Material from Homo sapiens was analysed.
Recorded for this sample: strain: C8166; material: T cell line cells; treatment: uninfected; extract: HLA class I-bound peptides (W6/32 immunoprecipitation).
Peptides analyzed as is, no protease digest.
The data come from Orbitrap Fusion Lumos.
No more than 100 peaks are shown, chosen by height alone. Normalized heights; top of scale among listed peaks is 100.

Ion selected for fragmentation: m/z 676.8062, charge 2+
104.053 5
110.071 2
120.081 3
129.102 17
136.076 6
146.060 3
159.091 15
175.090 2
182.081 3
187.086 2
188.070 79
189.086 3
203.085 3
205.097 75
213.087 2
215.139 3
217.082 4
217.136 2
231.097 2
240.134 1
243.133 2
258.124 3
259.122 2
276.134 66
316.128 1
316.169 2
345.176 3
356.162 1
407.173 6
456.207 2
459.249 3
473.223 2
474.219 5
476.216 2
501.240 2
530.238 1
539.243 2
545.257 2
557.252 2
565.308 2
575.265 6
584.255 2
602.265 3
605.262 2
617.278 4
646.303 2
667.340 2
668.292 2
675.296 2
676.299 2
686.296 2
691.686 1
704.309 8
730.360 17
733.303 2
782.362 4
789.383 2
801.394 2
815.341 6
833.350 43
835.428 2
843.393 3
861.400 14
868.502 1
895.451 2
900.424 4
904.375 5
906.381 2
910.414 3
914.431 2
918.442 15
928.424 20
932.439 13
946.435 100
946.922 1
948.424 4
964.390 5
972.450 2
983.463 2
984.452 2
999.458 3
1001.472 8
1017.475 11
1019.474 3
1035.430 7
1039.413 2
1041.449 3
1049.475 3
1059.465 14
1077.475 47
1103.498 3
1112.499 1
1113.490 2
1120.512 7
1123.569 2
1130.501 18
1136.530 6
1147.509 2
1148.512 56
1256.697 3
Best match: SEKETEELMAW (high, 99%)
Error: +0.9 ppm
Share of listed intensity explained: 66%
Backbone bonds with an ion: 9 of 10
Protein: Heat shock protein 75 kDa, mitochondrial (TRAP1, Q12931)
Location: 575-585
Measured neutral mass: 1351.598 Da
Order taken from the database: S1-E2
Marked peaks: b8 = 946.435, y1 = 205.097, y2 = 276.134, b10 = 1148.512, b9 = 1077.475, b7 = 833.350, b8-H2O = 928.424, b10-H2O = 1130.501, imm(W) = 159.091, a8 = 918.442, b9-H2O = 1059.465, b6 = 704.309, a10 = 1120.512, b7-H2O = 815.341, y3 = 407.173, y9 = 1136.530, b5 = 575.265, imm(M) = 104.053, b4 = 474.219, b2 = 217.082, internal MA = 203.085, a2 = 189.086, a9 = 1049.475, y2-H2O = 258.124, b3 = 345.176, internal EL-CO = 215.139, b4-H2O = 456.207, b6-H2O = 686.296, internal EL = 243.133, internal MA-CO = 175.090, internal ET = 231.097, b9++ = 539.243, b5-H2O = 557.252, internal LMA = 316.169, parent-NH3++ = 668.292, internal TEEL = 473.223, internal ET-H2O = 213.087, y1-H2O = 187.086, b9-H2O++ = 530.238